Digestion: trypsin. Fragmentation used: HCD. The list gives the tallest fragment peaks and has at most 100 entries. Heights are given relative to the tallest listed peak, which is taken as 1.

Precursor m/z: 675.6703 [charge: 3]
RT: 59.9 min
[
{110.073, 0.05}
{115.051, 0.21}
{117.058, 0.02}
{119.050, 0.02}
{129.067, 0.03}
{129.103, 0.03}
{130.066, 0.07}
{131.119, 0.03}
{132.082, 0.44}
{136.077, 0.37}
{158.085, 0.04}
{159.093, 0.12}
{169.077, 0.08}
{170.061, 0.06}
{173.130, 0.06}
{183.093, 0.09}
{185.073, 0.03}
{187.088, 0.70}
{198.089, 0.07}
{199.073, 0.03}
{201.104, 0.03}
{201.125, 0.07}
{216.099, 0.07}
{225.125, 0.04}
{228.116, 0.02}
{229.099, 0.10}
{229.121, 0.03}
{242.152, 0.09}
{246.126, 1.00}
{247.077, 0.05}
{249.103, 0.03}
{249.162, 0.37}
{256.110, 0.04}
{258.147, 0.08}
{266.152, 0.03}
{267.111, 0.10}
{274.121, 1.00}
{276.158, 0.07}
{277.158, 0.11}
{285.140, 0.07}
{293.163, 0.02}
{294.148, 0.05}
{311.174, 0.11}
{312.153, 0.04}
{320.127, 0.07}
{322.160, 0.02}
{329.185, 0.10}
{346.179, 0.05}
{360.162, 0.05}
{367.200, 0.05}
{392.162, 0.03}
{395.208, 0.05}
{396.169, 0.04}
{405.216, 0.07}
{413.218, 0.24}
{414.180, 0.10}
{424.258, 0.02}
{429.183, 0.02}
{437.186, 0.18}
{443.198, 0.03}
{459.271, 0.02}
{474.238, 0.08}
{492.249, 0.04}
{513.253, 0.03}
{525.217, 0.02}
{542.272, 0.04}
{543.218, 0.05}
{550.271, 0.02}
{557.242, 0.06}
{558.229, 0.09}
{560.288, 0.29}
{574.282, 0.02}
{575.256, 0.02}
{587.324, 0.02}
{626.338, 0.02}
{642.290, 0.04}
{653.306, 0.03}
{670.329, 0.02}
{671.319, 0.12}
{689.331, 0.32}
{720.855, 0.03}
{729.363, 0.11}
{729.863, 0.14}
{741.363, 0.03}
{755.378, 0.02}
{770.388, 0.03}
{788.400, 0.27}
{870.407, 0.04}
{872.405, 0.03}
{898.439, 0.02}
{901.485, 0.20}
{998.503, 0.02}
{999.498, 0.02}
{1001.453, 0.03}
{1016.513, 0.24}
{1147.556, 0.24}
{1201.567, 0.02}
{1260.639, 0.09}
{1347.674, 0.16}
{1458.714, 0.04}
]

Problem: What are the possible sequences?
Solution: SWYIQSLMDLVEFHEK (very high)

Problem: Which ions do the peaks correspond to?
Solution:
y2: 276.16
y3: 413.22
y4: 560.29
y5: 689.33
y6: 788.40
y7: 901.49
y8: 1016.51
y9: 1147.56
y9(2+): 574.28
y10: 1260.64
y11: 1347.67
b2: 274.12
b3: 437.19
b4: 550.27
y1-H2O: 129.10
y2-H2O: 258.15
y3-H2O: 395.21
y4-H2O: 542.27
y5-H2O: 671.32
y6-H2O: 770.39
y8-H2O: 998.50
y12-NH3: 1458.71
y12-H2O(2+): 729.36
y12-NH3(2+): 729.86
b2-H2O: 256.11
a2: 246.13
internal SL-CO: 173.13
internal QS-H2O: 198.09
internal SL: 201.13
internal QS: 216.10
internal DL: 229.12
internal IQ: 242.15
internal MD: 247.08
internal YI-CO: 249.16
internal HE: 267.11
internal YI: 277.16
internal FH: 285.14
internal IQS-H2O: 311.17
internal IQS: 329.19
internal LMD: 360.16
internal EFH-H2O: 396.17
internal YIQ: 405.22
internal EFH: 414.18
internal YIQS: 492.25
internal VEFH: 513.25
imm. H: 110.07
imm. Y: 136.08
imm. W: 159.09
y8-H2O+i: 999.50

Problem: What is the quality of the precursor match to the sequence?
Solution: Compared with the calculated m/z (675.6644), the error amounts to +8.7 ppm.